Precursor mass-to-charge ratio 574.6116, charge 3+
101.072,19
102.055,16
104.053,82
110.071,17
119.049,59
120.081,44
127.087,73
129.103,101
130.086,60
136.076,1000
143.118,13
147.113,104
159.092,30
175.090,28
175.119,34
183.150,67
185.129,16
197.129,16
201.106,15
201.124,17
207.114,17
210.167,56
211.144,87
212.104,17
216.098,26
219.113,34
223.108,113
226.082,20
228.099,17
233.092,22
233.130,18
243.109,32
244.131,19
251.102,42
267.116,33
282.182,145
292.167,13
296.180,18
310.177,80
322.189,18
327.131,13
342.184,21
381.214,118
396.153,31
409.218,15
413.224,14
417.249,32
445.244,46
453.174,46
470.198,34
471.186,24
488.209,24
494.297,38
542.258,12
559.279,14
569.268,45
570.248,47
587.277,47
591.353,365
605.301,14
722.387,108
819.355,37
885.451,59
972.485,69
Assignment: QNTSGVYSYMPLAYK [confident, 99%]
Chemical formula: C78H116N18O24S
Calculated monoisotopic mass: 1720.8131 Da
Error: -0.1 ppm
Cleavages seen: 11 of 14
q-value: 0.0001
Species: Bacillus subtilis
Observed mass: 1720.813 Da
Identified fragments: [(147.113, "y1"), (310.177, "y2"), (381.214, "y3"), (494.297, "y4"), (591.353, "y5"), (296.180, "y5++"), (722.387, "y6"), (885.451, "y7"), (972.485, "y8"), (243.109, "b2"), (488.209, "b5"), (587.277, "b6"), (129.103, "y1-H2O"), (130.086, "y1-NH3"), (292.167, "y2-H2O"), (559.279, "y9-H2O++"), (226.082, "b2-NH3"), (327.131, "b3-NH3"), (470.198, "b5-H2O"), (471.186, "b5-NH3"), (569.268, "b6-H2O"), (570.248, "b6-NH3"), (819.355, "b8-H2O"), (101.072, "a1"), (183.150, "PL-CO internal"), (185.129, "LA internal"), (211.144, "PL internal"), (216.098, "NT internal"), (223.108, "YS-CO internal"), (233.092, "YS-H2O internal"), (244.131, "SGV internal"), (251.102, "YS internal"), (282.182, "PLA internal"), (342.184, "MPL internal"), (413.224, "MPLA internal"), (445.244, "PLAY internal"), (104.053, "immonium M"), (136.076, "immonium Y")]

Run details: Sample source (organism): Bacillus subtilis subsp. subtilis str. 168. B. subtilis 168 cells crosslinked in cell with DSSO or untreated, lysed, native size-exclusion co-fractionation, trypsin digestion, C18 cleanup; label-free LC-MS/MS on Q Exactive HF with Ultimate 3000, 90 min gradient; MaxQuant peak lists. Experimental condition: strain: 168. The proteins had been digested by trypsin.